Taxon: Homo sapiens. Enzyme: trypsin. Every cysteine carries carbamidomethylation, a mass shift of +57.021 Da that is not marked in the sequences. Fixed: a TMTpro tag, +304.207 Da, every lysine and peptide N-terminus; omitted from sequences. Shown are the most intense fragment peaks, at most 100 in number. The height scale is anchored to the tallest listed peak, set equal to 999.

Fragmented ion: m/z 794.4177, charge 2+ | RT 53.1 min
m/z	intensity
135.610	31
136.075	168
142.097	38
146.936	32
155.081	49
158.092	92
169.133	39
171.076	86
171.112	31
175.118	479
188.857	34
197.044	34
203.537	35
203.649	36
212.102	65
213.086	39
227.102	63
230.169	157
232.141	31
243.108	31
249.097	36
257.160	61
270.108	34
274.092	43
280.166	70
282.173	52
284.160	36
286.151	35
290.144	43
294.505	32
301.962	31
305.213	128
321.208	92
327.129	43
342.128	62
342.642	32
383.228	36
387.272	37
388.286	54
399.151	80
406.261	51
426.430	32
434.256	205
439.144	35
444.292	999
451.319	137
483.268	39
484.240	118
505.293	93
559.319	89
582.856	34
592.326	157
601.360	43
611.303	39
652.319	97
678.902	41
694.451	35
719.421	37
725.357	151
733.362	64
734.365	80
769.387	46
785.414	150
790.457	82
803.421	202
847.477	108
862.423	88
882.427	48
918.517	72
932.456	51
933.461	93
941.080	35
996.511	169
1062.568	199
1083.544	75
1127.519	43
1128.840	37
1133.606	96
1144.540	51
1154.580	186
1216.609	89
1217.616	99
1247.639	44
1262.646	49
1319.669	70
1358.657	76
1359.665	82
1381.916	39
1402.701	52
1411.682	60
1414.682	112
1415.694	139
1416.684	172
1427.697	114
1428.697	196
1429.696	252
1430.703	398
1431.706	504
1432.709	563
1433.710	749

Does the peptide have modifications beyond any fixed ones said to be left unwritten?
The answer is no.

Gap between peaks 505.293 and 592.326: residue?
Peak-to-peak difference 87.033; matches serine (S), residue mass 87.032.

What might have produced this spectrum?
EASPNPEDGIVR (high)

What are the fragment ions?
158.092 is y1-NH3, 175.118 is y1, 257.160 is y2-NH3, 305.213 is cleaved tag, 342.128 is internal PED, 387.272 is y3, 399.151 is internal PEDG, 406.261 is a1, 434.256 is b1, 444.292 is y4, 505.293 is b2, 559.319 is y5, 592.326 is b3, 611.303 is internal PEDGIV, 785.414 is y7, 803.421 is b5, 882.427 is y8-NH3, 996.511 is y9, 1083.544 is y10, 1127.519 is b8-NH3, 1144.540 is b8, 1154.580 is y11

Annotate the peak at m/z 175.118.
Peak at m/z 175.118, assigned y1: the last residue (R), charge 1+.

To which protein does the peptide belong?
Plexin-B2 (PLXNB2, O15031), residues 648 to 659.

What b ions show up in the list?
b1, b2, b3, b5 and b8.